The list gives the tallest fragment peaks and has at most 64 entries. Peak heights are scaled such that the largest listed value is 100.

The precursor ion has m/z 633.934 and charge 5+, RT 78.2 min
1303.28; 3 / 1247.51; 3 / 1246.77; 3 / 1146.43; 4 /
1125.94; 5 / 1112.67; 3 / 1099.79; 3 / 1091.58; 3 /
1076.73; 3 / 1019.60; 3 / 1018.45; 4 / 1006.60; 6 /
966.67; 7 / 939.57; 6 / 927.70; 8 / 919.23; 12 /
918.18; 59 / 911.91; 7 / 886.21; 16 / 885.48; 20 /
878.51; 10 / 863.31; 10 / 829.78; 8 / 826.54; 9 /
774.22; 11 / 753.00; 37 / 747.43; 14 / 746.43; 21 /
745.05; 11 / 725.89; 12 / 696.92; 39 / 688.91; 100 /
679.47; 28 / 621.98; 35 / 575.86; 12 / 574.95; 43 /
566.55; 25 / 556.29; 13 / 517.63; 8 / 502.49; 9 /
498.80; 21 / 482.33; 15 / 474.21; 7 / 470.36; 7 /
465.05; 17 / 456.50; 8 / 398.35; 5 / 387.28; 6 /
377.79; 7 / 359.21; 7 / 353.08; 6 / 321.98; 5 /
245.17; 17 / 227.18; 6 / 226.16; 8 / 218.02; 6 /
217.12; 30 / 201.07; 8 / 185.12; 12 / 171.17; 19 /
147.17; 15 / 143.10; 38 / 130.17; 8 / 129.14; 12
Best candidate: AVPFPPTHRLTSEEVFDMDGIPRVDVLK - 99%
Modified residues: none | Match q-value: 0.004 | Source protein: Serine/threonine-protein phosphatase 2B catalytic subunit beta isoform (Ppp3cb, P48453) | Location: 29-56 | Neutral mass: 3164.634 Da | Residues whose order the peaks leave open: A1-V2, P3-F4, P6-R9, L10-V15, M18-D19, P22-V24, V26-L27
Interpreted peaks:
1303.28; 3 = ? / 1247.51; 3 = ? / 1246.77; 3 = ? / 1146.43; 4 = ? /
1125.94; 5 = ? / 1112.67; 3 = ? / 1099.79; 3 = ? / 1091.58; 3 = ? /
1076.73; 3 = b19-H2O(2+) / 1019.60; 3 = ? / 1018.45; 4 = ? / 1006.60; 6 = ? /
966.67; 7 = ? / 939.57; 6 = y8 / 927.70; 8 = ? / 919.23; 12 = ? /
918.18; 59 = y24(3+) / 911.91; 7 = ? / 886.21; 16 = ? / 885.48; 20 = y23(3+) /
878.51; 10 = ? / 863.31; 10 = ? / 829.78; 8 = ? / 826.54; 9 = y7 /
774.22; 11 = ? / 753.00; 37 = y13(2+) / 747.43; 14 = ? / 746.43; 21 = ? /
745.05; 11 = ? / 725.89; 12 = ? / 696.92; 39 = ? / 688.91; 100 = ? /
679.47; 28 = y12(2+) / 621.98; 35 = y11(2+) / 575.86; 12 = ? / 574.95; 43 = ? /
566.55; 25 = ? / 556.29; 13 = y5-NH3 or y10(2+) / 517.63; 8 = ? / 502.49; 9 = b9(2+) /
498.80; 21 = y9(2+) / 482.33; 15 = ? / 474.21; 7 = y4 / 470.36; 7 = y8(2+) /
465.05; 17 = ? / 456.50; 8 = ? / 398.35; 5 = ? / 387.28; 6 = a4 /
377.79; 7 = ? / 359.21; 7 = y3 / 353.08; 6 = ? / 321.98; 5 = ? /
245.17; 17 = ? / 227.18; 6 = ? / 226.16; 8 = ? / 218.02; 6 = ? /
217.12; 30 = ? / 201.07; 8 = ? / 185.12; 12 = ? / 171.17; 19 = b2 /
147.17; 15 = y1 / 143.10; 38 = a2 / 130.17; 8 = ? / 129.14; 12 = y1-H2O

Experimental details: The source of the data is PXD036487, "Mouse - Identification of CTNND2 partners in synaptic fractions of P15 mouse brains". The sample analysed here came from Mus musculus. Sample conditions: strain: Swiss; material: brain synaptic membrane fraction; time: postnatal day 15. Digestion of the proteins employed trypsin. MS/MS on Orbitrap Fusion, fragmentation by HCD. The fragment scans are low resolution (about ±0.5 m/z).